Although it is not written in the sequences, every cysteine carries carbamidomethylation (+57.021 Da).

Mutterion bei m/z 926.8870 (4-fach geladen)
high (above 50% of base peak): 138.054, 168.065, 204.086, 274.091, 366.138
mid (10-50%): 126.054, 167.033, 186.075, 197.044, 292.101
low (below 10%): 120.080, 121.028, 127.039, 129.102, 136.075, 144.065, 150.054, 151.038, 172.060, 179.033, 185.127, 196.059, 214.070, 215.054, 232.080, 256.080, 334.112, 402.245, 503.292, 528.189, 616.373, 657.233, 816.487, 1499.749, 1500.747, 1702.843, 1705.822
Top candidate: CVYN[+2204.7724]FSILTVQR, probable
Mods: an N-glycan of composition HexNAc4Hex5NeuAc2 on N4; Chemical formula: C151H242N24O80S; Monoisotopic mass: 3703.5327 Da; Mass error: -3.7 ppm; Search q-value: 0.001; Source protein: Lipocalin/cytosolic fatty-acid binding domain-containing protein (LOC100050100, A0A9L0RPN5); Location: 90-101; Protein's organism: Equus caballus
Explained peaks:
y3 402.245
y4 503.292
y5 616.373
y7 816.487
HexNAc fragment 138.054
HexNAc fragment 144.065
HexNAc-2H2O 168.065
HexNAc-H2O 186.075
HexNAc 204.086
NeuAc-H2O 274.091
NeuAc 292.101
HexHexNAc 366.138
Hex2HexNAc 528.189
HexHexNAcNeuAc 657.233
Y0 1499.749
Y1 1702.843
immonium F 120.080
immonium Y 136.075
Y0 iso1 1500.747

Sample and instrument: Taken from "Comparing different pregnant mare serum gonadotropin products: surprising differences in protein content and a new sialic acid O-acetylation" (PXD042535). Sample organism: Equus caballus. Conditions of this sample: material: pregnant mare serum gonadotropin product; product: company B. Digestion protease: trypsin. The instrument used was Q Exactive.